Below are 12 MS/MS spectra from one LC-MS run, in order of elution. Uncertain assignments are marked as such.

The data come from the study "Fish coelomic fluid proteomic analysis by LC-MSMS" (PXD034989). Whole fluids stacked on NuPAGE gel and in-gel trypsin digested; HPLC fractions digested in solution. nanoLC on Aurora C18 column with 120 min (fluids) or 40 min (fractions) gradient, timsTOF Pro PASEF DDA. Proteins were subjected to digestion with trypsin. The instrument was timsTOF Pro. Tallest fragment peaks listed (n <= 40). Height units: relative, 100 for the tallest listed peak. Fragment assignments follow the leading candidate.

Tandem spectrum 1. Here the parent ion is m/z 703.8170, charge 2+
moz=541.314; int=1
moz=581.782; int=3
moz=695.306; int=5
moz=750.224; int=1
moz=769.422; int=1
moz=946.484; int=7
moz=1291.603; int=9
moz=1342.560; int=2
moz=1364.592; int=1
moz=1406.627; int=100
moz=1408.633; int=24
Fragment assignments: [(946.484, "y7"), (581.782, "y9++ +TD"), (1291.603, "y10 +E"), (750.224, "b6"), (541.314, "y4-NH3"), (769.422, "y6-NH3"), (695.306, "prec-NH3++"), (1406.627, "prec")]
Peptide matches: {"DETDC[+57.0215]EVINRR": "90%"}
Theoretical neutral mass: 1405.6256 Da; Error: -4.4 ppm; Cleavages seen: 4 of 10; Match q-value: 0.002

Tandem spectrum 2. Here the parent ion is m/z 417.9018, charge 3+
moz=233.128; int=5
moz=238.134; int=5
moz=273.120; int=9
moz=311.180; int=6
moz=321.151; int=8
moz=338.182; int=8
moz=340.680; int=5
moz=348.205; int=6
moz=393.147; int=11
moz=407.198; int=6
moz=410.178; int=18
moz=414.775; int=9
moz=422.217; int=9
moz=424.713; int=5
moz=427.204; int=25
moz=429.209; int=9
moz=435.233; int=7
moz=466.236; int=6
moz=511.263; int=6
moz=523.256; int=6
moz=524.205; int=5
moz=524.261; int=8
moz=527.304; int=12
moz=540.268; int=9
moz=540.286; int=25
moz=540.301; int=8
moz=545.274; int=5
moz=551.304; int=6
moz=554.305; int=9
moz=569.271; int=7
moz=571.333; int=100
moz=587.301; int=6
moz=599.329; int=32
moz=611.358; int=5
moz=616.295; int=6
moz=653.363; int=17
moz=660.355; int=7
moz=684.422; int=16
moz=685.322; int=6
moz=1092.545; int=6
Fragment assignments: [(427.204, "y3 +HDR"), (540.286, "y4 +L"), (653.363, "y5 +I"), (599.329, "b5"), (273.120, "y2-NH3"), (410.178, "y3-NH3"), (523.256, "y4-NH3"), (338.182, "b3-NH3"), (435.233, "b4-NH3"), (571.333, "a5")]
Peptide matches: {"RTPPFILHDR": "90%"}
Theoretical neutral mass: 1250.6884 Da; Error: -3.8 ppm; Cleavages seen: 3 of 9; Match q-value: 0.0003

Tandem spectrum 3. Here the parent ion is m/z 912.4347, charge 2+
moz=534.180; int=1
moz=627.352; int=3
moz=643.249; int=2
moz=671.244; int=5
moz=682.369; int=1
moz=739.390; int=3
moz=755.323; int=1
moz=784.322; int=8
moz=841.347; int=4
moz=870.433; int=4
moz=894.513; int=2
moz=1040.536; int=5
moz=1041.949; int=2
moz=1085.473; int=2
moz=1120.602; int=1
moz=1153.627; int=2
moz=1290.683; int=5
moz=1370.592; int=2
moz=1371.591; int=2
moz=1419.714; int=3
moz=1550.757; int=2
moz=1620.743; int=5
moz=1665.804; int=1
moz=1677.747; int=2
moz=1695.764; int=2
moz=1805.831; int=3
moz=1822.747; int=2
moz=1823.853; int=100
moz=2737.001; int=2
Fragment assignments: [(682.369, "y6"), (739.390, "y7 +G"), (870.433, "y8 +M"), (1040.536, "y10 +GI"), (1153.627, "y11 +L"), (1290.683, "y12 +H"), (1419.714, "y13 +E"), (1550.757, "y14 +M"), (1665.804, "y15 +D"), (534.180, "b5"), (671.244, "b6 +H"), (784.322, "b7 +L"), (841.347, "b8 +G"), (1085.473, "b10 +IM"), (1370.592, "b13 +GPM"), (1620.743, "b15 +IH"), (1677.747, "b16 +G"), (643.249, "a6"), (1823.853, "prec"), (1371.591, "b13 iso1")]
Peptide matches: {"SADMEHLGIMGPMIHGK": "99%"}
Theoretical neutral mass: 1822.8528 Da; Error: +1.1 ppm; Cleavages seen: 13 of 16; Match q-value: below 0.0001

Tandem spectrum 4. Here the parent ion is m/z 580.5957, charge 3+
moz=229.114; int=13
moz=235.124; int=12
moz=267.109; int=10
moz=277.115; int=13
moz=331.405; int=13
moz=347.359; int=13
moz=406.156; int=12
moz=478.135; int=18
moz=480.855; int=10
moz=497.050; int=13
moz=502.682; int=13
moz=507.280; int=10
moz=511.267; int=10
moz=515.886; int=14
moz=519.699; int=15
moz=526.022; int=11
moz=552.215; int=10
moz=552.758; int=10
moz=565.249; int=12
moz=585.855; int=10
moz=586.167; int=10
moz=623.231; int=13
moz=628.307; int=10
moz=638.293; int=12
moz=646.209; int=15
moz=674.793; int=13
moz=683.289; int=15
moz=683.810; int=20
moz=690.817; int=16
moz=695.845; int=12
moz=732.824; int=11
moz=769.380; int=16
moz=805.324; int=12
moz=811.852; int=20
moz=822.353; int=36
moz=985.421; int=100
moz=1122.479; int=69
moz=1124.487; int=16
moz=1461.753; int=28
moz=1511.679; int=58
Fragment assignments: [(565.249, "y4"), (822.353, "y6 +QE"), (985.421, "y7 +Y"), (1122.479, "y8 +H"), (1511.679, "y11 +FEL"), (229.114, "b2 +VE"), (805.324, "y6-NH3"), (811.852, "y12-H2O++"), (277.115, "internal EF"), (406.156, "internal EFE")]
Peptide matches: {"VEFELHYQEMMQR": "90%"}
Theoretical neutral mass: 1738.7807 Da; Error: -8.9 ppm; Cleavages seen: 5 of 12; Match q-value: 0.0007

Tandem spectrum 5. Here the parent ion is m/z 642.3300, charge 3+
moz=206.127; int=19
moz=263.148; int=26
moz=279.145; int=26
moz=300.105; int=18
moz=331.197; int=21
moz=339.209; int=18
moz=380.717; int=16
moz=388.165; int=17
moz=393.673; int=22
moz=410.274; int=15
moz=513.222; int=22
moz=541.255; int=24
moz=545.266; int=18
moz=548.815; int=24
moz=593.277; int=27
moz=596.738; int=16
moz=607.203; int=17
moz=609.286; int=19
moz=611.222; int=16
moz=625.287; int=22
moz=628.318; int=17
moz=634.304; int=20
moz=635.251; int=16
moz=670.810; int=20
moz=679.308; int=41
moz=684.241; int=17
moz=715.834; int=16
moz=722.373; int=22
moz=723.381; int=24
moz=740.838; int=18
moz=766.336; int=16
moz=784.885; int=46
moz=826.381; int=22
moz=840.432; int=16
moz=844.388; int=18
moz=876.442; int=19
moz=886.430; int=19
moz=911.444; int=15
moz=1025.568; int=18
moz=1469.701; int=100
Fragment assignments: [(331.197, "y3 +SPK"), (609.286, "y5 +YD"), (722.373, "y6 +L"), (593.277, "y9++ +HYY"), (1469.701, "y12 +IGN"), (784.885, "y13++ +V"), (876.442, "y15-NH3++"), (339.209, "b4-H2O")]
Peptide matches: {"GVTVVIGNHYYLYDSPK": "90%"}
Theoretical neutral mass: 1923.9731 Da; Error: -2.5 ppm; Cleavages seen: 6 of 16; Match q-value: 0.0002

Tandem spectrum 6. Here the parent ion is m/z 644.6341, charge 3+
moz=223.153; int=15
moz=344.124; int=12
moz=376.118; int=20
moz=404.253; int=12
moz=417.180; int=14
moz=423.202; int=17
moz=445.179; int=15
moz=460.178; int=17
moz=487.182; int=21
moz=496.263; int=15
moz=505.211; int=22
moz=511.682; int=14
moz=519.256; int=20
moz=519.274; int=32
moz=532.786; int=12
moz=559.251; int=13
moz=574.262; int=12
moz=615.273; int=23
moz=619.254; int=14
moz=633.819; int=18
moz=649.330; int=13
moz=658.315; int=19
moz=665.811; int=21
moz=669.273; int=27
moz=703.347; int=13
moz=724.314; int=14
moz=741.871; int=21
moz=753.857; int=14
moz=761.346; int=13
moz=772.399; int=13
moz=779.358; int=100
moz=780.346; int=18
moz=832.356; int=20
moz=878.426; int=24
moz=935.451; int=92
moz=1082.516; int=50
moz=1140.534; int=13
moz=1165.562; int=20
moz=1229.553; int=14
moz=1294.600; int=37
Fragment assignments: [(404.253, "y3 +EKK"), (519.274, "y4 +D"), (779.358, "y6 +ME"), (878.426, "y7 +V"), (935.451, "y8 +G"), (1082.516, "y9 +F"), (1229.553, "y10 +M[+15.9949]"), (615.273, "y10++"), (703.347, "b7"), (761.346, "y6-H2O"), (832.356, "b8-H2O"), (376.118, "internal MED"), (417.180, "internal GVME")]
Peptide matches: {"VDGNAFVM[+15.9949]FGVMEDEKK": "90%"}
Theoretical neutral mass: 1930.8805 Da; Error: -0.0 ppm; Cleavages seen: 7 of 16; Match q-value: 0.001

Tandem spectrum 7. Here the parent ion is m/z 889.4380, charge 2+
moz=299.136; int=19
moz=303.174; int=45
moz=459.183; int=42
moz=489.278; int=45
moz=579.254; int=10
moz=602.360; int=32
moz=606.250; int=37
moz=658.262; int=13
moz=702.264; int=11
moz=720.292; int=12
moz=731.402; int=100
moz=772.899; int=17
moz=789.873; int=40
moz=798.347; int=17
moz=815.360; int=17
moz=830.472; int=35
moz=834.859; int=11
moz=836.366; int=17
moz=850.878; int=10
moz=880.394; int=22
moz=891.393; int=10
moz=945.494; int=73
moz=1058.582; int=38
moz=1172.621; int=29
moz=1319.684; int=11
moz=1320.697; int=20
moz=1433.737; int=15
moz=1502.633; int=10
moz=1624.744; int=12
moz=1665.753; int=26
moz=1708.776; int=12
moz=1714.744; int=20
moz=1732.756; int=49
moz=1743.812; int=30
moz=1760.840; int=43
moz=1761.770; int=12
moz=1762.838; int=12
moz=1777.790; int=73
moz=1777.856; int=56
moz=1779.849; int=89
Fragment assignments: [(303.174, "y3 +AGR"), (489.278, "y5 +SV"), (602.360, "y6 +L"), (731.402, "y7 +E"), (830.472, "y8 +V"), (945.494, "y9 +D"), (1058.582, "y10 +L"), (1172.621, "y11 +N"), (1319.684, "y12 +F"), (1433.737, "y13 +N"), (459.183, "b4"), (606.250, "b5 +F"), (720.292, "b6 +N"), (815.360, "b7-H2O"), (1777.856, "prec")]
Peptide matches: {"DTQNFNLDVELSVAGR": "99%"}
Theoretical neutral mass: 1776.8642 Da; Error: -1.6 ppm; Cleavages seen: 10 of 15; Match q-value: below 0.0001

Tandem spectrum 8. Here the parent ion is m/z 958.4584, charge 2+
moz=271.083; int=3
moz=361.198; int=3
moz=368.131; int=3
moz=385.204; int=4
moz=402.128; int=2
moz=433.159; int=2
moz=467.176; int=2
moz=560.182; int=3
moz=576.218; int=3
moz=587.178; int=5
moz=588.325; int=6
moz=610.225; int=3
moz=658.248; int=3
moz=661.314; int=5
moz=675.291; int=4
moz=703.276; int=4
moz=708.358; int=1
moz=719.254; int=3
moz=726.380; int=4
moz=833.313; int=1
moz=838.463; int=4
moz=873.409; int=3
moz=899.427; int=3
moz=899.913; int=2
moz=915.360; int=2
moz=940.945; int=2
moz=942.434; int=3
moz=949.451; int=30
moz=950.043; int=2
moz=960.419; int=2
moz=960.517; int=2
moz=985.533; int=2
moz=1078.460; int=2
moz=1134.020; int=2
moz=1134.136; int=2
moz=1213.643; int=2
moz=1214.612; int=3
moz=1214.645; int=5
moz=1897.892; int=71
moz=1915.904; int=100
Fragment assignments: [(361.198, "y2 +WR"), (588.325, "y4 +QV"), (838.463, "y6 +IH"), (985.533, "y7 +F"), (1213.643, "y9 +EV"), (703.276, "b6"), (1078.460, "b9 +EVF"), (708.358, "y5-NH3"), (271.083, "b2-H2O"), (587.178, "b5-NH3"), (949.451, "prec-H2O++"), (1915.904, "prec")]
Peptide matches: {"QC[+57.0215]EGEVEVFIHQVWR": "90%"}
Theoretical neutral mass: 1914.9047 Da; Error: -1.3 ppm; Cleavages seen: 5 of 14; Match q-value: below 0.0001

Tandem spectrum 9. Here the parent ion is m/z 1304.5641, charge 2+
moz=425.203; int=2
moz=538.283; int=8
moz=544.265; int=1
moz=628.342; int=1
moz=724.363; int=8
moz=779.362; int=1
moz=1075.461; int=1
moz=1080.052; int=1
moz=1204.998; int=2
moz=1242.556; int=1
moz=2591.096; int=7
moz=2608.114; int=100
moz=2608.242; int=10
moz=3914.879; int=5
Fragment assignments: [(425.203, "y3 +DYK"), (538.283, "y4 +L"), (724.363, "y5 +W"), (544.265, "b5"), (2608.114, "prec")]
Peptide matches: {"VTLDDSFMENC[+57.0215]DENTLWLDYK": "60%"}

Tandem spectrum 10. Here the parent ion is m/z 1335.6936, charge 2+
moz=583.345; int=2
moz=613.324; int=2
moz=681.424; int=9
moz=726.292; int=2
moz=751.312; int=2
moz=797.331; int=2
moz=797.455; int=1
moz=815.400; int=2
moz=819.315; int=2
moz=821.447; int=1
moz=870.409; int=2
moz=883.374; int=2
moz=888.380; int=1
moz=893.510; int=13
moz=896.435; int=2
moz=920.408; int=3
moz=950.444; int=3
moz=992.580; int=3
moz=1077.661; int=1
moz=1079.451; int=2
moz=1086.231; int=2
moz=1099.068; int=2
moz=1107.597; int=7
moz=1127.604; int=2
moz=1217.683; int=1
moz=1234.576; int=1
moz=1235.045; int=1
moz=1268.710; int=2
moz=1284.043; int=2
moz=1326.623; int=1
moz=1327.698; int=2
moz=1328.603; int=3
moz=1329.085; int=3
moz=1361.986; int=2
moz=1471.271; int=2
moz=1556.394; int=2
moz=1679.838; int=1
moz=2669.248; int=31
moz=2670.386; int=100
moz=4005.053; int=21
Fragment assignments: [(681.424, "y6"), (893.510, "y8 +PD"), (992.580, "y9 +V"), (1107.597, "y10 +D"), (1127.604, "y21++"), (2670.386, "prec")]
Peptide matches: {"TSLDQDTASAFITVLDVPDPPVQLK": "60%"}

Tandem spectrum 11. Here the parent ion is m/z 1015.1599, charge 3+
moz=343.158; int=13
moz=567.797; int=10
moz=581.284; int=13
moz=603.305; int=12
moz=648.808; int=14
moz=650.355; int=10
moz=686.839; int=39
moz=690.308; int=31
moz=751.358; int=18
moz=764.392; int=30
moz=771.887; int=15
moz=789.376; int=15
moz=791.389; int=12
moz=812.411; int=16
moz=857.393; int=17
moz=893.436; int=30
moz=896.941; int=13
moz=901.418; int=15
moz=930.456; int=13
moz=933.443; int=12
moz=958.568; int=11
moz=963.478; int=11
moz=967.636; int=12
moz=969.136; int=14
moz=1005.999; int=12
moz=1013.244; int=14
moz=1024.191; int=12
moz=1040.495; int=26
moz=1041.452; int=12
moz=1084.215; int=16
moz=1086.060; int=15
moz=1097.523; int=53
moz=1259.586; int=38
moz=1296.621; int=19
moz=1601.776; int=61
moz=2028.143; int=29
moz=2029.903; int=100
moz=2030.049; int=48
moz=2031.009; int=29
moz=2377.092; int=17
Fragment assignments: [(650.355, "y5"), (764.392, "y6 +N"), (893.436, "y7 +E"), (1040.495, "y8 +F"), (1097.523, "y9 +G"), (1296.621, "y11 +AQ"), (648.808, "y11++"), (771.887, "y13++ +VF"), (343.158, "b3 +LND"), (812.411, "b7"), (1259.586, "b11"), (2377.092, "b21-NH3")]
Peptide matches: {"LNDLNEIDNFAIEVFAQGFENNFELK": "90%"}
Theoretical neutral mass: 3042.4611 Da; Error: -1.1 ppm; Cleavages seen: 10 of 25; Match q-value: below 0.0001

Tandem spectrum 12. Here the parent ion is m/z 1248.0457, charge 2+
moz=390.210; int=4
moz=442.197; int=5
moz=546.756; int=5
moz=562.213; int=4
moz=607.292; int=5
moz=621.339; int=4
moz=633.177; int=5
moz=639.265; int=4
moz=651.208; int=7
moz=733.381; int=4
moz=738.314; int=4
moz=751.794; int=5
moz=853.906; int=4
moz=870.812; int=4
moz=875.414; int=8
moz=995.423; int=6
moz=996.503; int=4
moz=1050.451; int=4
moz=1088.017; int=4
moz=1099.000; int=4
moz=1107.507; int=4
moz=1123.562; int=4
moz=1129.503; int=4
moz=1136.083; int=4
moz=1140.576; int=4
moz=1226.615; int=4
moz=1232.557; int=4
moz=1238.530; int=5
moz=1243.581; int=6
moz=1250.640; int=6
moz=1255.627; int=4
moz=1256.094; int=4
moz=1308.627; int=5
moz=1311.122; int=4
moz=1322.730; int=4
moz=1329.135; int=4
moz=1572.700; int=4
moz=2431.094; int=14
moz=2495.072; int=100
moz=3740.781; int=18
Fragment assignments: [(390.210, "y3 +NTR"), (1107.507, "y11"), (738.314, "b7"), (2495.072, "prec")]
Peptide matches: {"DSMGVFTDAGLM[+15.9949]FESNTAGGTNTR": "60%"}